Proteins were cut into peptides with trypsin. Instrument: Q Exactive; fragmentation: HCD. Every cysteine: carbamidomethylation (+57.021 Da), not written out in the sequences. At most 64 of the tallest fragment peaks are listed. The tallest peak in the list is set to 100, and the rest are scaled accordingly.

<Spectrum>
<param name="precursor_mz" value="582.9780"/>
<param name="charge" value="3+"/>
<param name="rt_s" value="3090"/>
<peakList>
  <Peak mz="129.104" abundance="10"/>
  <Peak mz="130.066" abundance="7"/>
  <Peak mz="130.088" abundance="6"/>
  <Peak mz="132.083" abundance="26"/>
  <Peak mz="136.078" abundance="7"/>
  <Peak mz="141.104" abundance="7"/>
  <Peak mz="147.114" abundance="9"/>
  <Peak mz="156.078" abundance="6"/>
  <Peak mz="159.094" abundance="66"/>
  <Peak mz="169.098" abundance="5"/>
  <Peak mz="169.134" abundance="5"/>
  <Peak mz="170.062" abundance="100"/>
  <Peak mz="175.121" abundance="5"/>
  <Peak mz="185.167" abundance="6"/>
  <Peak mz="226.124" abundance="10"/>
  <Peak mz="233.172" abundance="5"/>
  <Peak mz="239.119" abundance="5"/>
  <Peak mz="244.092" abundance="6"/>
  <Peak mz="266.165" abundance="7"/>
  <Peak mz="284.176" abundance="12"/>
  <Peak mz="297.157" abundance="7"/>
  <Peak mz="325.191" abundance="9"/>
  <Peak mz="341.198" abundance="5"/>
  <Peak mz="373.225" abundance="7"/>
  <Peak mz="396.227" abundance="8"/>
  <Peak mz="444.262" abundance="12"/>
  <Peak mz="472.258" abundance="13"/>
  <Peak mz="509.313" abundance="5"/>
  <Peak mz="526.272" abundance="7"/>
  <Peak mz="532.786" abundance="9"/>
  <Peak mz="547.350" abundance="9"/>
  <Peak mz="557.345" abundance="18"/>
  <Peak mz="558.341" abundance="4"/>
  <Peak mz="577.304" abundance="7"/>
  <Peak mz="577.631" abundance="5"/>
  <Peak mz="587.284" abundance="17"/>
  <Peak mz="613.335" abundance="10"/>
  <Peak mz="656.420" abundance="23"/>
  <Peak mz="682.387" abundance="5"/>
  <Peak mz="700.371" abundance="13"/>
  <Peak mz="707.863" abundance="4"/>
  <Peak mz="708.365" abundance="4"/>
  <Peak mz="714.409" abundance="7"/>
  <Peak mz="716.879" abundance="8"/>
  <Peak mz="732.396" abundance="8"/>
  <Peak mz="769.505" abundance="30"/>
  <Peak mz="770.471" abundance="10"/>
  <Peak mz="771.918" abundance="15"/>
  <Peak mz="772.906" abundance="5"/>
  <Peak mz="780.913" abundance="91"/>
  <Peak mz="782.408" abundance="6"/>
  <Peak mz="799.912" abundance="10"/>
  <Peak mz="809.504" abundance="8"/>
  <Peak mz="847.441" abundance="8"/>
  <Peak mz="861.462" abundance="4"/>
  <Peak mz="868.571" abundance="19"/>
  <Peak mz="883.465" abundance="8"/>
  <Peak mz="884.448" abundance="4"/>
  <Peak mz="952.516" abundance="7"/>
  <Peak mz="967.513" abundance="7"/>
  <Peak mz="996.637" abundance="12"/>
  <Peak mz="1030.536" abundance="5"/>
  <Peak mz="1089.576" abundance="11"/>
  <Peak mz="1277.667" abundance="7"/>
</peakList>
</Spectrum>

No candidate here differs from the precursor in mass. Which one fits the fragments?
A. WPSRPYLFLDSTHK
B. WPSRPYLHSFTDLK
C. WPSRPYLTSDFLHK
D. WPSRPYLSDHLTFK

A.

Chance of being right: 0.99
Fragment annotation: 129.104 (y1-H2O), 130.088 (y1-NH3), 136.078 (imm Y), 147.114 (y1), 159.094 (imm W), 266.165 (y2-H2O), 284.176 (y2), 341.198 (int. PSR), 472.258 (y4), 577.304 (p-NH3+++), 587.284 (y5), 700.371 (y6), 732.396 (y12++), 771.918 (y13-H2O++), 780.913 (y13++), 847.441 (y7), 883.465 (b7-NH3), 1030.536 (b8-NH3)